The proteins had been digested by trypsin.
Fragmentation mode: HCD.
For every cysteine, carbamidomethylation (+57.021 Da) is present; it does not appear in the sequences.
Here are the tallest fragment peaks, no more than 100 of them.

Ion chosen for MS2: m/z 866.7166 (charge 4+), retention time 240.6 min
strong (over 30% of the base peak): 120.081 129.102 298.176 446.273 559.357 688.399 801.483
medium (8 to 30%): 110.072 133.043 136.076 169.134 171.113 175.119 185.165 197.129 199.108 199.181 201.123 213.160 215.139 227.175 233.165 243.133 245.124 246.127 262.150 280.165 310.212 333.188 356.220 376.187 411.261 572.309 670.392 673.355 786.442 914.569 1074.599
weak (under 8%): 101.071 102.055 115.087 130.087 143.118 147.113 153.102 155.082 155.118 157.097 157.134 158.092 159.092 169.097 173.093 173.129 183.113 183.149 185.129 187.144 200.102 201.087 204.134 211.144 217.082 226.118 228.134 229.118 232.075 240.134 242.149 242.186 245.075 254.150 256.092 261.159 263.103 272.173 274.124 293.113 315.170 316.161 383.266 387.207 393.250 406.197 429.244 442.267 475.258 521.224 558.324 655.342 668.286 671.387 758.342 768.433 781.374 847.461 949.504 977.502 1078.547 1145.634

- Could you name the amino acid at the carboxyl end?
  Arginine, R.

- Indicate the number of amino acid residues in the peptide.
  31 residues long.

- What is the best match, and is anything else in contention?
  1) TPVLFDIYEIKEAIKGVGTDEACLIEILASR [99%]

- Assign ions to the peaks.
  m/z 688.399: y6
m/z 801.483: y7
m/z 559.357: y5
m/z 129.102: GV-CO internal
m/z 446.273: y4
m/z 120.081: F immonium
m/z 298.176: b3
m/z 914.569: y8
m/z 171.113: a2
m/z 136.076: Y immonium
m/z 333.188: y3
m/z 197.129: PV internal
m/z 175.119: y1
m/z 199.108: b2
m/z 169.134: PV-CO internal
m/z 215.139: EI-CO internal
m/z 133.043: C(cam) immonium
m/z 243.133: EI internal
m/z 411.261: b4
m/z 376.187: LFD internal
m/z 1074.599: y9
m/z 673.355: b6
m/z 310.212: PVL internal
m/z 199.181: LI-CO internal
m/z 246.127: CL-CO internal
m/z 185.165: VL-CO internal
m/z 262.150: y2
m/z 201.123: DI-CO internal
m/z 572.309: PVLFD internal
m/z 670.392: y6-H2O
m/z 233.165: LF-CO internal
m/z 213.160: VL internal
m/z 280.165: b3-H2O
m/z 356.220: LIE internal
m/z 227.175: LI internal
m/z 245.124: y2-NH3
m/z 786.442: b7
m/z 1145.634: y10
m/z 158.092: y1-NH3
m/z 293.113: YE internal
m/z 261.159: LF internal
m/z 316.161: y3-NH3
m/z 102.055: E immonium
m/z 274.124: CL internal
m/z 1078.547: b9
m/z 383.266: a4
m/z 229.118: DI internal
m/z 442.267: IKEA internal
m/z 263.103: FD internal
m/z 245.075: DE internal
m/z 185.129: AI internal
m/z 393.250: b4-H2O
m/z 406.197: IYE internal
m/z 157.134: AI-CO internal
m/z 242.186: IK internal
m/z 429.244: y4-NH3
m/z 521.224: DIYE internal
m/z 232.075: AC internal
m/z 387.207: CLI internal
m/z 157.097: GV internal
m/z 217.082: TD internal
m/z 558.324: b5
m/z 475.258: VLFD internal
m/z 949.504: b8
m/z 768.433: b7-H2O
m/z 655.342: b6-H2O
m/z 201.087: EA internal
m/z 173.093: EA-CO internal

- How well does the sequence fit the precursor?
  A theoretical m/z of 866.7153 puts the error at +1.5 ppm.

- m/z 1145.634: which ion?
  m/z 1145.634 is assigned as y10, that is, the last 10 residues (ACLIEILASR), charge 1+.

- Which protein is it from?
  Annexin A11 (ANXA11, P50995), residues 272 to 302.

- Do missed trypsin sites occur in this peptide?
  2, after K11 and K15.